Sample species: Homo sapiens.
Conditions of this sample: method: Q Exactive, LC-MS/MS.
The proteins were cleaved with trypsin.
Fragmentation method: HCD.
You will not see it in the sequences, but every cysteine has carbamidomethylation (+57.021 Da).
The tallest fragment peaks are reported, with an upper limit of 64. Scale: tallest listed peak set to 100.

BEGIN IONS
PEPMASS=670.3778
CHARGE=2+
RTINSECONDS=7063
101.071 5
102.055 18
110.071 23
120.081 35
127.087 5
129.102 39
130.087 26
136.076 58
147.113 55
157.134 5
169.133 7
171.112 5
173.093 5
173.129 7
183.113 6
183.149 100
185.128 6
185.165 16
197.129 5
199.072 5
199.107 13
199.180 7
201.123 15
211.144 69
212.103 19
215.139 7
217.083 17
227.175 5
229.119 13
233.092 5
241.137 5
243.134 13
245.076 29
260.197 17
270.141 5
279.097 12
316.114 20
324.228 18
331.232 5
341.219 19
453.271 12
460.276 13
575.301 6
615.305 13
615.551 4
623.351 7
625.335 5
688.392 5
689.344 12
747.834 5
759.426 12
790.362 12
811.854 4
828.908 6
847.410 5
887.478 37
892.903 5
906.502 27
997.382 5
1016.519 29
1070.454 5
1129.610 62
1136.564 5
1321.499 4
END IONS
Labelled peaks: 147.113 [y1 +K], 260.197 [y2 +L], 331.232 [y3 +A], 460.276 [y4 +E], 575.301 [y5 +D], 688.392 [y6 +L], 759.426 [y7 +A], 887.478 [y9 +GA], 1016.519 [y10 +E], 1129.610 [y11 +L], 211.144 [b2 +PI], 324.228 [b3 +L], 453.271 [b4 +E], 129.102 [y1-H2O], 130.087 [y1-NH3], 183.149 [a2], 157.134 [internal AL-CO], 185.128 [internal AL], 199.180 [internal IL-CO], 201.123 [internal LD-CO], 215.139 [internal LE-CO], 217.083 [internal DE-CO], 227.175 [internal IL], 229.119 [internal LD], 243.134 [internal LE], 245.076 [internal DE], 316.114 [internal DEA], 102.055 [immonium E]
Proposed sequence: PILEGAALDEALK (near certain, 99%)
Theoretical neutral mass: 1338.7395 Da | Precursor error: +1.2 ppm | Matched intensity: 63% | Cleavages seen: 10 of 12 | Protein match: HAUS augmin-like complex subunit 3 (HAUS3, Q68CZ6) | Protein positions: 70-82